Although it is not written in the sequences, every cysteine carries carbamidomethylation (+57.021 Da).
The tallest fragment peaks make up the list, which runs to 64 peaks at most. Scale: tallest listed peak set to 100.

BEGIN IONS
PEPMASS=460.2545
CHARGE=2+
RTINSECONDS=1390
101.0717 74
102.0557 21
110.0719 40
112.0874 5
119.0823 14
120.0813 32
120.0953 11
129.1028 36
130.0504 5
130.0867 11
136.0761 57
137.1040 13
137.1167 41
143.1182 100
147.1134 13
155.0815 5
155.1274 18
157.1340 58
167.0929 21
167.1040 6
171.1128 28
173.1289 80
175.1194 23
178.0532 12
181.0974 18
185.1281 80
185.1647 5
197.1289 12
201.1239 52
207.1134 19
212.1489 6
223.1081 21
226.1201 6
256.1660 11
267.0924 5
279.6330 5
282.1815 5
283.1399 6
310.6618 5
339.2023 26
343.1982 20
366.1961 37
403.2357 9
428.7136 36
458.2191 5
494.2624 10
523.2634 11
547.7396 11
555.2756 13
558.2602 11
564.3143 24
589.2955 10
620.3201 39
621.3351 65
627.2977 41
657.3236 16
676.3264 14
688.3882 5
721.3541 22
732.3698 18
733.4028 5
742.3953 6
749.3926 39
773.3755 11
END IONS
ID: GIQGPQGPR[+10.0083]
Est. probability: 0.99
Precursor mass error: +3.7 ppm | Intensity explained: 34% | Protein match: Collagen alpha-1(II) chain (COL2A1, P02458) | Position in protein: 1107-1115 | Stretches of unproven order: G1-I2, P5-Q6
Fragment ions: 101.0717 [Q immonium], 143.1182 [a2], 171.1128 [b2], 185.1281 [y1], 282.1815 [y2], 283.1399 [internal-QGP], 339.2023 [y3], 564.3143 [y5], 620.3201 [b7-H2O], 621.3351 [y6], 732.3698 [y7-NH3], 749.3926 [y7]

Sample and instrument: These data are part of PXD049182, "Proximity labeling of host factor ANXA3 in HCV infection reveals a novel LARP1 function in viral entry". Enzyme used for proteolysis: trypsin. Mass spectrometer Q Exactive, fragmentation HCD.